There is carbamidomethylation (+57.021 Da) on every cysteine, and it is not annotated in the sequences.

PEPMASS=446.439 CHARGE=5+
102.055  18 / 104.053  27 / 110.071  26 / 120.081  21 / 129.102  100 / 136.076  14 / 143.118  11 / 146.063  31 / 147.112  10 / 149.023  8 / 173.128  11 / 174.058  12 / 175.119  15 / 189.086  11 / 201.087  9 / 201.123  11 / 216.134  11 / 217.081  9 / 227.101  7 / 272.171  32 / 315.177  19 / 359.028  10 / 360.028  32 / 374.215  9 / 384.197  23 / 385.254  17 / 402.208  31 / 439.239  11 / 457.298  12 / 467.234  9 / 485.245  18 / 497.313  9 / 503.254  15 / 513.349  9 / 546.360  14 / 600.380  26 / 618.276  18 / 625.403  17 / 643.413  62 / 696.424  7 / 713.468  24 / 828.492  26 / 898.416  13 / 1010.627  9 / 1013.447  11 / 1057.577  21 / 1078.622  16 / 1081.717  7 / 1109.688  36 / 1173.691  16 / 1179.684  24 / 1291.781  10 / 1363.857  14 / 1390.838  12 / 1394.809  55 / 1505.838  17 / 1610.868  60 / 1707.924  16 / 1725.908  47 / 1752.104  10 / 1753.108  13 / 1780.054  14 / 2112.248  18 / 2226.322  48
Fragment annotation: 175.119 (y_1), 272.171 (y_2), 385.254 (y_3), 513.349 (y_4), 600.380 (y_5), 713.468 (y_6), 828.492 (y_7), 1078.622 (y_9), 1179.684 (y_10), 1394.809 (y_12), 1610.868 (y_14), 1725.908 (y_15), 315.177 (b_3), 402.208 (b_4), 503.254 (b_5), 618.276 (b_6), 1505.838 (y_13-H2O), 384.197 (b_4-H2O), 485.245 (b_5-H2O), 374.215 (a_4), 173.128 (internal-IS-CO), 189.086 (internal-ST), 201.123 (internal-IS), 216.134 (internal-SK), 217.081 (internal-TD), 102.055 (E immonium), 110.071 (H immonium)
Interpretation: RASSTDSESKTHLDISKLPR (prob. 99%)
Elemental formula: C92H158N30O34 | Calculated monoisotopic mass: 2227.1557 Da | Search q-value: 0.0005 | Protein match: Protein phosphatase 1 regulatory subunit 14D (Ppp1r14d, Q7TT52) | Organism: Mus musculus | Order not shown by the fragments: R1-S3, S7-E8, S9-K10, H12-L13

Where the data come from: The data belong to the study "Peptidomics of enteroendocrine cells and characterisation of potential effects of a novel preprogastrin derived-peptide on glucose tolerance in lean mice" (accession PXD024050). The specimen is from Mus musculus. The samples were not digested with a protease. The data come from Q Exactive.